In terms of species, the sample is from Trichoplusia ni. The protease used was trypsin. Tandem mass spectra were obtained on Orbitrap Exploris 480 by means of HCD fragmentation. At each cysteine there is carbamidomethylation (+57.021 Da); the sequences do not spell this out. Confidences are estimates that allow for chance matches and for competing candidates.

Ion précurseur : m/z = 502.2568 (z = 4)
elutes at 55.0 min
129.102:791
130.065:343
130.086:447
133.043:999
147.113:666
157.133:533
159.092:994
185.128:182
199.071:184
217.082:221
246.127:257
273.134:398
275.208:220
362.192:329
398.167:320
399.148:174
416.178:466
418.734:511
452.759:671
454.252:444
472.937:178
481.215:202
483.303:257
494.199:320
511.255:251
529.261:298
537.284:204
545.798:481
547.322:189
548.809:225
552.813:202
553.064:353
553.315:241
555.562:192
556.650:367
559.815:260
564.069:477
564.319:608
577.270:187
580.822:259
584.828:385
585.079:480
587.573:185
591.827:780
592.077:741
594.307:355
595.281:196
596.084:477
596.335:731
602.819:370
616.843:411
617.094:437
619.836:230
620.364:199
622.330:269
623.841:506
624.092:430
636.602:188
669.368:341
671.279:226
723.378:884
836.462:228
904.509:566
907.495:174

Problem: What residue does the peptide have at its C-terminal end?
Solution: Lysine, K.

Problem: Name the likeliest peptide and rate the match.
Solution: QASEICINWGGGLHHAKK [99%]

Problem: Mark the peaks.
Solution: 147.11 (y1 +K); 275.21 (y2 +K); 483.30 (y4 +HA); 620.36 (y5 +H); 904.51 (y9); 452.76 (y9²⁺); 545.80 (y10²⁺ +W); 602.82 (y11²⁺ +N); 416.18 (b4); 529.26 (b5 +I); 129.10 (y1-H2O); 130.09 (y1-NH3); 537.28 (y10-NH3²⁺); 594.31 (y11-NH3²⁺); 398.17 (b4-H2O); 399.15 (b4-NH3); 511.26 (b5-H2O); 671.28 (b6-H2O); 133.04 (C(cam) immonium); 159.09 (W immonium)